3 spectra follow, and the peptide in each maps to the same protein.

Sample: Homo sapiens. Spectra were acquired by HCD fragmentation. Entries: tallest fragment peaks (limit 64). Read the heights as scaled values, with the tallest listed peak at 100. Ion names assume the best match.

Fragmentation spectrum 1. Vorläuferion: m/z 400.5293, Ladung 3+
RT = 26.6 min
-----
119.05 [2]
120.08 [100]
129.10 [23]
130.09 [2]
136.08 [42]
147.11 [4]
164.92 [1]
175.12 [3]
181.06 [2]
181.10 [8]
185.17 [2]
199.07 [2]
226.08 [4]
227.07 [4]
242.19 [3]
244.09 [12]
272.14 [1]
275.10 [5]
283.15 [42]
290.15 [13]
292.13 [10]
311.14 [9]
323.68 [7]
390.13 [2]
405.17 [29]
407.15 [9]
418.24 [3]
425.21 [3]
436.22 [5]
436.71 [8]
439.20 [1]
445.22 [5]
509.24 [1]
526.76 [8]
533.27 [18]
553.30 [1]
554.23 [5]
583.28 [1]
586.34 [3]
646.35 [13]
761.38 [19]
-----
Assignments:
F immonium 120.08
Y immonium 136.08
int(LK) 242.19
int(QD) 244.09
y2-H2O 272.14
a2 283.15
y2 290.15
int(YQ) 292.13
b2 311.14
y5++ 323.68
y3 405.17
int(YQD) 407.15
y7-H2O++ 436.22
y7-NH3++ 436.71
b3 439.20
y7++ 445.22
y8++ 526.76
y4 533.27
b4 554.23
y5 646.35
y6 761.38
Assignment: FYQDLKDRD (0.99)

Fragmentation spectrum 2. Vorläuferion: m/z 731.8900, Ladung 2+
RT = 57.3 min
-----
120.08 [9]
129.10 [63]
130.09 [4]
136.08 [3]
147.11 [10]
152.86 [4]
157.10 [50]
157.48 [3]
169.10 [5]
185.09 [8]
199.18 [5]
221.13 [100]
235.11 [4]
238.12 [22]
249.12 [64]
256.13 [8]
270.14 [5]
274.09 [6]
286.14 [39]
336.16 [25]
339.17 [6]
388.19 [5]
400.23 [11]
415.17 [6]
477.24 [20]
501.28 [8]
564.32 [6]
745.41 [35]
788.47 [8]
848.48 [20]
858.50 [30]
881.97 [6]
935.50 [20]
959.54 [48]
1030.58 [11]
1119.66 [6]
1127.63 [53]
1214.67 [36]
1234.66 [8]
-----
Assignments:
F immonium 120.08
y1-H2O 129.10
y1-NH3 130.09
y1 147.11
int(SP-CO) 157.10
int(PA) 169.10
int(SP) 185.09
a2 221.13
int(FS) 235.11
int(SPA-H2O) 238.12
b2 249.12
int(SPA) 256.13
int(PAT) 270.14
b3 336.16
y10++ 564.32
y6 745.41
y7 858.50
y8 959.54
y9 1030.58
y10 1127.63
y11 1214.67
Assignment: TFSPATIENELIK (0.90)

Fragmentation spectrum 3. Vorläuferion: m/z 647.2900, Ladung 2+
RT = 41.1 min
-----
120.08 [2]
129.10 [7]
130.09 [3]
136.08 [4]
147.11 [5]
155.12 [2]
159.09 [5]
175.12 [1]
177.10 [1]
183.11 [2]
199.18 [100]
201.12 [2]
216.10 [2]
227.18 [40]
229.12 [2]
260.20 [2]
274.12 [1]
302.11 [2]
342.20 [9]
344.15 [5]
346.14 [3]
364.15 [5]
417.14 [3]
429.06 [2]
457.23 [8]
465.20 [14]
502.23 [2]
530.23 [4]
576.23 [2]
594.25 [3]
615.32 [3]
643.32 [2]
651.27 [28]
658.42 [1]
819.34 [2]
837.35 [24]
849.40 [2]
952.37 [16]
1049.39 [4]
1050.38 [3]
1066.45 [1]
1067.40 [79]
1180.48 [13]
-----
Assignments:
W immonium 159.09
a2 199.18
b2 227.18
b3 342.20
int(LDD) 344.15
b4 457.23
y4 465.20
y5-H2O 576.23
y5 594.25
b5 643.32
y6 651.27
y7-H2O 819.34
y7 837.35
y8 952.37
y9-H2O 1049.39
y9-NH3 1050.38
y9 1067.40
y10 1180.48
Assignment: ILDDWGETC(+57.02)KG (0.90)

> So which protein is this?
Mesencephalic astrocyte-derived neurotrophic factor (MANF, P55145).

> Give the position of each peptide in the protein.
FYQDLKDRD (40-48), TFSPATIENELIK (50-62), ILDDWGETCKG (143-153).

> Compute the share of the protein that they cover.
covered=33; length=182 residues; coverage=18%